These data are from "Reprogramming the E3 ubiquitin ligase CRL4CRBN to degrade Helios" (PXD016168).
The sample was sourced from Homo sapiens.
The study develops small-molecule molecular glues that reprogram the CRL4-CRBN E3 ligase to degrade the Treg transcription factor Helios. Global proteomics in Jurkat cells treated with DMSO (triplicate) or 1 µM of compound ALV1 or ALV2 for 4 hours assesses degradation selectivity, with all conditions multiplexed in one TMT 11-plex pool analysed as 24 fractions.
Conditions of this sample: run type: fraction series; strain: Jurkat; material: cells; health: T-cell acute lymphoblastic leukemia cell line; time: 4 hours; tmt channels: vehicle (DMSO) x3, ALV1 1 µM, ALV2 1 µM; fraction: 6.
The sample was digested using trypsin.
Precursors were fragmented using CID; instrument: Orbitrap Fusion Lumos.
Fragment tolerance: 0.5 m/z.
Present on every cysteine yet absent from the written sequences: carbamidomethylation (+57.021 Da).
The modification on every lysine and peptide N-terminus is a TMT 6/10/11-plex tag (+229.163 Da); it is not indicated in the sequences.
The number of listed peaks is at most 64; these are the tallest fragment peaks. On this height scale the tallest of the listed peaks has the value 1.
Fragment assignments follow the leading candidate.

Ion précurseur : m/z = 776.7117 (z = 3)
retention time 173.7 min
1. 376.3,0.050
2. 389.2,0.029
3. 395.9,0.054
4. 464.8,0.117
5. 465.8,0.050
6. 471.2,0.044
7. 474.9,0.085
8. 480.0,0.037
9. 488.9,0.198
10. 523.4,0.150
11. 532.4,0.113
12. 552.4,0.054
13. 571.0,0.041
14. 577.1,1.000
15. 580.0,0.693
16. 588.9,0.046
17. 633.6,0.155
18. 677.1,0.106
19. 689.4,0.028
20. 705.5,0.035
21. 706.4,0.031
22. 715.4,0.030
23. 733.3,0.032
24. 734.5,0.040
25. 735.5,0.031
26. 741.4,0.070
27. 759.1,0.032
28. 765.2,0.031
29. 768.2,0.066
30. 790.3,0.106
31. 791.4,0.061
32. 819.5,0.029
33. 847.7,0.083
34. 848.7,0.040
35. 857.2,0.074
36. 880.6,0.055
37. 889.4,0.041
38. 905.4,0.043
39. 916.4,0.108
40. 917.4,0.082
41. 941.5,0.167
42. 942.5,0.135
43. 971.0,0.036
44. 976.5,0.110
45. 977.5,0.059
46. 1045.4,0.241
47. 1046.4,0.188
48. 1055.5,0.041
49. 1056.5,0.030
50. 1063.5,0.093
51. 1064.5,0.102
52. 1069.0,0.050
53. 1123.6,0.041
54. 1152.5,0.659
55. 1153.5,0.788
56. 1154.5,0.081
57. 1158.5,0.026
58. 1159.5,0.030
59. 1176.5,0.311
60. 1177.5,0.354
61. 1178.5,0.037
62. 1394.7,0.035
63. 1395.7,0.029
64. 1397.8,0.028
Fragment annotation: 577.1 (y9++) | 580.0 (b8-H2O++) | 1152.5 (y9) | 1176.5 (b8) | 1045.4 (b7-H2O) | 488.9 (b6++) | 1046.4 (b7-H2O iso1) | 941.5 (y7) | 633.6 (y10++) | 532.4 (b7++) | 976.5 (b6) | 677.1 (y11++) | 790.3 (b5) | 1063.5 (b7) | 791.4 (b5 iso1) | 977.5 (b6 iso1) | 552.4 (y4) | 588.9 (b8++) | 471.2 (y7++) | 1055.5 (y8) | 733.3 (b4) | 1056.5 (y8 iso1) | 715.4 (y5) | 389.2 (y3) | 1158.5 (b8-H2O)
Top hit: EVCDGWSLPNPEYYTLR - high, 99%
Modified residues: only the fixed ones
Elemental formula: C102[13C]4H155N24[15N]O32S
Bonds covered: 10 of 16
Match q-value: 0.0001
Protein match: Engulfment and cell motility protein 2 (ELMO2, Q96JJ3)
Protein positions: 36-52
Species: Homo sapiens
Observed mass: 2327.113 Da